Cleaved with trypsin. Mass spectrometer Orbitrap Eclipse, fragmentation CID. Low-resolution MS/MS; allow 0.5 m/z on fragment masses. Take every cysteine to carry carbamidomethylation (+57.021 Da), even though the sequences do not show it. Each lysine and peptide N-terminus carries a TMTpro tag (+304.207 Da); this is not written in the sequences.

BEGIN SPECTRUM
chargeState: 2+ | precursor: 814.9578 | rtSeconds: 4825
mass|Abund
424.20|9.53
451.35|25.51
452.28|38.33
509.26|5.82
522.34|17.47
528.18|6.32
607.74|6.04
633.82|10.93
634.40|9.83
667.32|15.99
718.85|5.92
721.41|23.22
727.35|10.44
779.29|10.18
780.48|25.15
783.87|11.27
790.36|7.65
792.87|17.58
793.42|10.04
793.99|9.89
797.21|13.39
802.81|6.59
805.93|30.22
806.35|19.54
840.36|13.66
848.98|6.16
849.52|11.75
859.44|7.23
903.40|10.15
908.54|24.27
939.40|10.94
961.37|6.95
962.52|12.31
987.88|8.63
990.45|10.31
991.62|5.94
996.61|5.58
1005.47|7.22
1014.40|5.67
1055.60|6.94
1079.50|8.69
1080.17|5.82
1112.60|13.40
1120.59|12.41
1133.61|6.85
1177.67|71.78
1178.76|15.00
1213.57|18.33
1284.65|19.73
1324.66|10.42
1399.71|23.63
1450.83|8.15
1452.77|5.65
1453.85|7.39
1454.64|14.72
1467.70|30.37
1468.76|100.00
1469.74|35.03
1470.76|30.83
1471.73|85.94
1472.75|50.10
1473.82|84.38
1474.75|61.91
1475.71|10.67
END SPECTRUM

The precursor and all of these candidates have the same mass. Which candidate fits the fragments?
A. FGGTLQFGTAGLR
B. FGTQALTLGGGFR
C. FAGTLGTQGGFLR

A

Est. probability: 99%
Ions assigned:
- 1177.67: y12
- 452.28: b1
- 805.93: prec-H2O 2+
- 780.48: b5
- 908.54: b6
- 721.41: y7
- 1284.65: b10
- 1213.57: b9
- 667.32: b4
- 1178.76: y12 13C
- 1112.60: b8
- 1120.59: y11
- 962.52: y9
- 849.52: y8
- 1324.66: b11-NH3
- 424.20: a1
- 1055.60: b7
- 509.26: b2